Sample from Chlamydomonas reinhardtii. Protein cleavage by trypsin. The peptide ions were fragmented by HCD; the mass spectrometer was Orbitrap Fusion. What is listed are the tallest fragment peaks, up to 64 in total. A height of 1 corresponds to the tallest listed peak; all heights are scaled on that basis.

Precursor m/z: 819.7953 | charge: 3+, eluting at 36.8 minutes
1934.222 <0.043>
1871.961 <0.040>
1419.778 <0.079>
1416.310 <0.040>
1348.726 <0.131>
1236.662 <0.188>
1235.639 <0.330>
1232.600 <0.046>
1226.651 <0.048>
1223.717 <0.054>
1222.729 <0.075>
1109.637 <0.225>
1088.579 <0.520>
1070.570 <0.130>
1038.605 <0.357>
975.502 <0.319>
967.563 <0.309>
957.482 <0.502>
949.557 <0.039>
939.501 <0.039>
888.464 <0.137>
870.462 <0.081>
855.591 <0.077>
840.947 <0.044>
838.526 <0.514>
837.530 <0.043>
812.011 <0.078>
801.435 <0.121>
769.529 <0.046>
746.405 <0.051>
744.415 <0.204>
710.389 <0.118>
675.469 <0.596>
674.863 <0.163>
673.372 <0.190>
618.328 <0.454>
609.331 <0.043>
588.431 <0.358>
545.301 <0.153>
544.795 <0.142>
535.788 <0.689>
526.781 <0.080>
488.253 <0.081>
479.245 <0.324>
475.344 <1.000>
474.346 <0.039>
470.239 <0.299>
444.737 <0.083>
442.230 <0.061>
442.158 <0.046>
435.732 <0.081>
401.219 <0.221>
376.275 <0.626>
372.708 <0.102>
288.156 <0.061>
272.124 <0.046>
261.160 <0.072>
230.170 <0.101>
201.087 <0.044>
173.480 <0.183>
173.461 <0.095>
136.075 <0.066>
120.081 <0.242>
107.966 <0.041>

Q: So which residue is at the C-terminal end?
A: Lysine [K].

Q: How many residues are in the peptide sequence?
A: 20 amino acid residues.

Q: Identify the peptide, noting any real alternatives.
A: {"(tmt)-DLSGAAGSSLFLAAEYSIVK(tmt)": "99%"}

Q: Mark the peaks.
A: 475.344 is y2 | 376.275 is y1 | 675.469 is y4 | 1088.579 is b10 | 838.526 is y5 | 957.482 is b9-H2O | 588.431 is y3 | 1038.605 is y7 | 1235.639 is b11 | 975.502 is b9 | 967.563 is y6 | 120.081 is F immonium | 1109.637 is y8 | 744.415 is b6 | 673.372 is b5 | 888.464 is b8 | 1348.726 is b12 | 1070.570 is b10-H2O | 801.435 is b7 | 230.170 is whole tag | 870.462 is b8-H2O | 1419.778 is b13 | 1222.729 is y9 | 261.160 is internal LF | 136.075 is Y immonium | 288.156 is internal SSL | 272.124 is internal AAE | 201.087 is internal AE | 949.557 is y6-H2O